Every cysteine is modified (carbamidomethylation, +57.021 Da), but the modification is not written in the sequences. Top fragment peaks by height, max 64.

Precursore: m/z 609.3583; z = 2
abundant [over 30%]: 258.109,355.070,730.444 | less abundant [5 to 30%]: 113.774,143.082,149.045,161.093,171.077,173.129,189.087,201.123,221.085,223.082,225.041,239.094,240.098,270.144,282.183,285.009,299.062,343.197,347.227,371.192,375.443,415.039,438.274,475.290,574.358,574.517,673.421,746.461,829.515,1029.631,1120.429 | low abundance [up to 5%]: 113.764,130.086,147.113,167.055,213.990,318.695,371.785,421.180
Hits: {"TSSLVGVVQSIK": "99%"}
Mods: none
Elemental formula: C53H96N14O18
Calculated monoisotopic mass: 1216.7027 Da
Mass error: -0.5 ppm
Explained intensity: 44%
Cleavages seen: 8 of 11
Source protein: Protein FAM131C (FAM131C, Q96AQ9)
Residues: 85-96
Measured neutral mass: 1216.702 Da
Fragment assignments: {"130.086": "y1-NH3", "147.113": "y1", "161.093": "a2", "171.077": "b2-H2O", "173.129": "internal-SL-CO", "189.087": "b2", "201.123": "internal-SL", "258.109": "b3-H2O", "347.227": "y3", "371.192": "b4-H2O", "475.290": "y4", "574.358": "y5", "673.421": "y6", "730.444": "y7", "829.515": "y8", "1029.631": "y10"}

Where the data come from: Origin (species): Homo sapiens. Acquired with HCD fragmentation.